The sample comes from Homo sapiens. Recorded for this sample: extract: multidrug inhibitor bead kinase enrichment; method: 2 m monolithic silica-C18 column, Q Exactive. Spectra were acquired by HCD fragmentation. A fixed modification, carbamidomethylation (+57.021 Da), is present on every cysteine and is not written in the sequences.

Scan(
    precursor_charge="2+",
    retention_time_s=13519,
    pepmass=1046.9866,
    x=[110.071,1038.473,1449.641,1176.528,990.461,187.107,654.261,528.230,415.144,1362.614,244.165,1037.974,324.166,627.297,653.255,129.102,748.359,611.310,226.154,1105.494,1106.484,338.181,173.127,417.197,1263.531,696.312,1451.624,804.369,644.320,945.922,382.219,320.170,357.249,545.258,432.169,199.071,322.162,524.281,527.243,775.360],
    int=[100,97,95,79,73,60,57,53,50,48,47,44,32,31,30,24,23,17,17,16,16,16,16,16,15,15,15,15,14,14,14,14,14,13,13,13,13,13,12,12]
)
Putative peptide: QSSELVSWADGGQHSSIHPA, 99%
PTMs: none | Theoretical neutral mass: 2091.9610 Da | Precursor error: -1.1 ppm | Cleavages seen: 12 of 19 | Organism: Homo sapiens | Neutral mass: 2091.959 Da | Order not shown by the fragments: Q1-E4, G11-Q13, S16-I17, P19-A20
Annotated peaks: 110.071 = imm H; 187.107 = y2; 199.071 = b2-NH3; 320.170 = internal-SIH-H2O; 324.166 = y3; 338.181 = internal-SIH; 415.144 = b4-NH3; 417.197 = internal-SSEL; 432.169 = b4; 524.281 = y5; 527.243 = b5-H2O; 528.230 = b5-NH3; 545.258 = b5; 611.310 = y6; 627.297 = b6-NH3; 644.320 = b6; 748.359 = y7; 990.461 = y10; 1037.974 = p-H2O++; 1038.473 = p-NH3++; 1105.494 = y11; 1176.528 = y12; 1362.614 = y13; 1449.641 = y14